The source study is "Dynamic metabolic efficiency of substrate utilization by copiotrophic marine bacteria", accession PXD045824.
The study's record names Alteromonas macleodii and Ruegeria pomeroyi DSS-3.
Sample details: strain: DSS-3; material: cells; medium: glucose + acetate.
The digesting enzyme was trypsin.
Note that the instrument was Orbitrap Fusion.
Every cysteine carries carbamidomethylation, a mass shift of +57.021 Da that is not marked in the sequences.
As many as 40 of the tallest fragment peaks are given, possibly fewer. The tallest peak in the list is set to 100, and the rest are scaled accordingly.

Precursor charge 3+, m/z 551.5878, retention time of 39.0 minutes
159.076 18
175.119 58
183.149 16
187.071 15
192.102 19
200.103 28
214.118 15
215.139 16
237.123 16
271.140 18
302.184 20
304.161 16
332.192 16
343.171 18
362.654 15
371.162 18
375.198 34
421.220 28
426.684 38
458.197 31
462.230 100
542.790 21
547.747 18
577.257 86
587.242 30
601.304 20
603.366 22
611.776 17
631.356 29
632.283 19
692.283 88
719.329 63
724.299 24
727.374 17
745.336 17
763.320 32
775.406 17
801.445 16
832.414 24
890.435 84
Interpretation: YTRPISGDADDSAER
How sure: 99%
Mods: none | Elemental formula: C67H105N21O28 | Mass error: -1.3 ppm | Bond coverage: 10 of 14 | From protein: DNA topoisomerase 1 (topA, Q5LNX4) | Protein positions: 656-670 | Protein's organism: Ruegeria pomeroyi | Measured neutral mass: 1651.742 Da | Order not shown by the fragments: Y1-R3, P4-I5, S6-G7
Fragment ions: 462.230 = y4; 692.283 = y6; 577.257 = y5; 890.435 = b8; 175.119 = y1; 375.198 = y3; 763.320 = y7; 631.356 = b5; 421.220 = b3; 159.076 = int SA; 775.406 = b7; 237.123 = a2; 304.161 = y2; 187.071 = int DA